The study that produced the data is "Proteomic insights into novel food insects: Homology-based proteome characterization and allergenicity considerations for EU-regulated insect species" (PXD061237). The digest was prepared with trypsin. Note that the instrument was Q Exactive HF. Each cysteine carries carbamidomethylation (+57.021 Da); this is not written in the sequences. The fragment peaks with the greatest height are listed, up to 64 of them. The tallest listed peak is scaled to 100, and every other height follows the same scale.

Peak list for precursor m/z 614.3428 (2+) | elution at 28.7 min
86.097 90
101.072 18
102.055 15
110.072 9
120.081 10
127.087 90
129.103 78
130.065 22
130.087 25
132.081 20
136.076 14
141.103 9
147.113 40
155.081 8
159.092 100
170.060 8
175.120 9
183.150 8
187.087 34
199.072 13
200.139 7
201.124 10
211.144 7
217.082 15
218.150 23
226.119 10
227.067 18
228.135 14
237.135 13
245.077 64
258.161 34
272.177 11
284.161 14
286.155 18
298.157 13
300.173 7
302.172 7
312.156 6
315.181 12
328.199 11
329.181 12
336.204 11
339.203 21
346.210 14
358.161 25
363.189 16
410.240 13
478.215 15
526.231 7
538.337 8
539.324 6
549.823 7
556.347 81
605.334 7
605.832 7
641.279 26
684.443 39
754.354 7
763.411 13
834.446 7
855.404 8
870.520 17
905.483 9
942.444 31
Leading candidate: EDLWKPLQAK
Chance of being right: 0.99
Modified residues: none
Molecular formula: C57H90N14O16
Error: +4.2 ppm
Share of listed intensity explained: 61%
Bond coverage: 8 of 9
Neutral mass: 1226.671 Da
Stretches of unproven order: P6-L7
Assigned peaks:
- 159.092: immonium W
- 86.097: immonium L/I
- 556.347: y5
- 129.103: y1-H2O
- 245.077: b2
- 147.113: y1
- 684.443: y6
- 358.161: b3
- 130.087: y1-NH3
- 218.150: y2
- 339.203: int PLQ
- 101.072: immonium Q
- 227.067: b2-H2O
- 870.520: y7
- 102.055: a1
- 217.082: a2
- 346.210: y3
- 410.240: int PLQA
- 329.181: y3-NH3
- 315.181: int WK
- 328.199: y3-H2O
- 272.177: int LW-CO
- 201.124: y2-NH3
- 183.150: int PL-CO
- 605.832: precursor-NH3++
- 605.334: precursor-H2O++
- 211.144: int PL
- 300.173: int LW
- 200.139: y2-H2O
- 549.823: y9++
- 526.231: b4-H2O
- 539.324: y5-NH3